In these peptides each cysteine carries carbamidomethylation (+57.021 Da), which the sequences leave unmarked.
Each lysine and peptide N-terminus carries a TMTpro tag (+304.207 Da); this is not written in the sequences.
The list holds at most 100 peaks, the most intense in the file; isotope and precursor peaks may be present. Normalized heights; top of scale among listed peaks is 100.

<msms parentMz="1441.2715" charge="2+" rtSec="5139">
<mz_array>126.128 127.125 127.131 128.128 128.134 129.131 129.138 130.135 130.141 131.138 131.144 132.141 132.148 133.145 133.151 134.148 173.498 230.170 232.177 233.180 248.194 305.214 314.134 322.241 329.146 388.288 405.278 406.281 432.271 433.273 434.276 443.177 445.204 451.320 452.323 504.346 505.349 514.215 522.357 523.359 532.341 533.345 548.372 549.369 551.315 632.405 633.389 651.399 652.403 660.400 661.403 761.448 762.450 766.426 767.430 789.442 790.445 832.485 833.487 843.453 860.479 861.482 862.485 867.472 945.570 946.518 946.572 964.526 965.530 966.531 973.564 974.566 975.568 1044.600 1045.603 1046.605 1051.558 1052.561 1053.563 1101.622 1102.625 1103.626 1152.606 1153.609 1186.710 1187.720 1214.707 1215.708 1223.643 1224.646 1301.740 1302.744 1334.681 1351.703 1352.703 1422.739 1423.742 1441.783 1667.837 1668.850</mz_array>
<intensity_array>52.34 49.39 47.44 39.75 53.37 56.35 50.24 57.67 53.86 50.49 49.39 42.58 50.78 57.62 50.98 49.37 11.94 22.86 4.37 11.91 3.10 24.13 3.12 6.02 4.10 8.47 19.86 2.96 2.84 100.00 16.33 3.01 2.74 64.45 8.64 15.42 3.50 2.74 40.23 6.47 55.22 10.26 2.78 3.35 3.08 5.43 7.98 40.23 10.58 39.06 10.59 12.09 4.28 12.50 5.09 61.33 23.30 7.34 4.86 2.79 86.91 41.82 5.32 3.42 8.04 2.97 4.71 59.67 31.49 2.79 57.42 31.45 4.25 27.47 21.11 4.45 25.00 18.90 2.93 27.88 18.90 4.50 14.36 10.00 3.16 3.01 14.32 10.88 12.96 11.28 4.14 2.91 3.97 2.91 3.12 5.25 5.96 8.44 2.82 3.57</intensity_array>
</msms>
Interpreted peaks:
* 451.320 = y1
* 522.357 = y2
* 651.399 = y3
* 766.426 = y4
* 867.472 = y5
* 964.526 = y6
* 1051.558 = y7
* 1152.606 = y8
* 1223.643 = y9
* 1351.703 = y10
* 1422.739 = y11
* 1667.837 = y14
* 433.273 = b1
* 532.341 = b2
* 660.400 = b3
* 789.442 = b4
* 860.479 = b5
* 973.564 = b6
* 1044.600 = b7
* 1101.622 = b8
* 1214.707 = b9
* 1301.740 = b10
* 633.389 = y3-H2O
* 946.518 = y6-H2O
* 1334.681 = y10-NH3
* 843.453 = b5-NH3
* 405.278 = a1
* 504.346 = a2
* 632.405 = a3
* 761.448 = a4
* 832.485 = a5
* 945.570 = a6
* 1186.710 = a9
* 314.134 = internal-PTD
* 329.146 = internal-QEA
* 443.177 = internal-PTDE
* 514.215 = internal-PTDEA
* 305.214 = tag ion
* 126.128 = reporter ion
* 127.125 = reporter ion
* 127.131 = reporter ion
* 128.128 = reporter ion
* 128.134 = reporter ion
* 129.131 = reporter ion
* 129.138 = reporter ion
* 130.135 = reporter ion
* 130.141 = reporter ion
* 131.138 = reporter ion
* 131.144 = reporter ion
* 132.141 = reporter ion
* 132.148 = reporter ion
* 133.145 = reporter ion
* 133.151 = reporter ion
* 134.148 = reporter ion
* 406.281 = a1 13C
* 434.276 = b1 13C
* 452.323 = y1 13C
* 505.349 = a2 13C
* 523.359 = y2 13C
* 533.345 = b2 13C
* 652.403 = y3 13C
* 661.403 = b3 13C
* 762.450 = a4 13C
* 767.430 = y4 13C
* 790.445 = b4 13C
* 833.487 = a5 13C
* 861.482 = b5 13C
* 862.485 = b5 13C2
* 946.572 = a6 13C
* 965.530 = y6 13C
* 966.531 = y6 13C2
* 974.566 = b6 13C
* 975.568 = b6 13C2
* 1045.603 = b7 13C
* 1046.605 = b7 13C2
* 1052.561 = y7 13C
* 1053.563 = y7 13C2
* 1102.625 = b8 13C
* 1103.626 = b8 13C2
* 1153.609 = y8 13C
* 1187.720 = a9 13C
* 1215.708 = b9 13C
* 1224.646 = y9 13C
* 1302.744 = b10 13C
* 1352.703 = y10 13C
* 1423.742 = y11 13C
* 1668.850 = y14 13C
Putative peptide: QVQEAIAGISSAAQATSPTDEAK - confident
Chemical formula: C110[13C]14H207N29[15N]4O44; Calculated mass: 2880.5326 Da; Cleavages seen: 21 of 22; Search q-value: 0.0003; Order not fixed by the main ion series: S11-A12

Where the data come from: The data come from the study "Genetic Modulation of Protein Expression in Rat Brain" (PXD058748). This one is from Rattus norvegicus. Recorded for this sample: material: whole brain. Proteolysis was carried out with trypsin. The fragmentation method was HCD, and the measurements were made on Orbitrap Fusion.